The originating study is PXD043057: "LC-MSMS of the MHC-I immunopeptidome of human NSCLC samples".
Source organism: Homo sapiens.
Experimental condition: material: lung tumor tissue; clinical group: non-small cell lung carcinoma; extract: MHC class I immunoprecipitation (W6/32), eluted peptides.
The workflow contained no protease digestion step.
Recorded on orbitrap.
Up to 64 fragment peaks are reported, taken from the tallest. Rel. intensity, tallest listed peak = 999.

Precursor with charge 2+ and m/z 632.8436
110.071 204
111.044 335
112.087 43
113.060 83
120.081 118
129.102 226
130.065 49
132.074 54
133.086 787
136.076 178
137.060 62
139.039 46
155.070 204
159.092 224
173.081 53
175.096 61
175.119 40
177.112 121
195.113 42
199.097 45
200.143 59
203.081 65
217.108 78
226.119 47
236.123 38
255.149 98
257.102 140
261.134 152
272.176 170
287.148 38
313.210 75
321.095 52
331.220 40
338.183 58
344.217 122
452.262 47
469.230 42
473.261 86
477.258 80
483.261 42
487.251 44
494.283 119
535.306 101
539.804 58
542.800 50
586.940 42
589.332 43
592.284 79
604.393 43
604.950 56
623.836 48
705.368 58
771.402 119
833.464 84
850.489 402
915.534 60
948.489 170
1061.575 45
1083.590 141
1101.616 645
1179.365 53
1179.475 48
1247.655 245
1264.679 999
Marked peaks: [(1264.679, "prec"), (850.489, "y6"), (159.092, "imm. W"), (136.076, "imm. Y"), (272.176, "a2"), (948.489, "y7-NH3"), (494.283, "y3"), (771.402, "b6"), (833.464, "y6-NH3"), (477.258, "y3-NH3"), (592.284, "y4-NH3"), (338.183, "y2"), (705.368, "y5-NH3"), (539.804, "y8^2"), (623.836, "prec-H2O^2"), (1061.575, "y8-NH3"), (112.087, "imm. R-NH3"), (483.261, "y7^2")]
Interpretation: WLDKIDRRY (confidence 0.99)
Modified residues: none
Intensity explained: 36%
Species: Homo sapiens
Measured neutral mass: 1263.673 Da